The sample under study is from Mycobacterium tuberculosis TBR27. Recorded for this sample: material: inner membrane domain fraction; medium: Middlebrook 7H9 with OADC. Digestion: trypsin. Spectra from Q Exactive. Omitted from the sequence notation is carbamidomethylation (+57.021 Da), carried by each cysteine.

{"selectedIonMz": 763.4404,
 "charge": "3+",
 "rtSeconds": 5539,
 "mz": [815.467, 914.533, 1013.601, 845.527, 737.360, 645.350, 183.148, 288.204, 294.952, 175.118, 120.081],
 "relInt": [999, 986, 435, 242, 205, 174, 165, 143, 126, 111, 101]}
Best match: NGSLHEVKPLSLVVGLIDELR
Confidence: fairly high
Lower-ranked matches: none
Mods: none
Calculated mass: 2287.2900 Da
Bond coverage: 6 of 20
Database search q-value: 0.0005
Source protein: Putative acyltransferase Rv0859 (fadA, O53871)
Location: 20-40
Organism: Mycobacterium tuberculosis
Matched peaks:
mz,ion
175.118,y1
288.204,y2
737.360,b7
815.467,y7
914.533,y8
1013.601,y9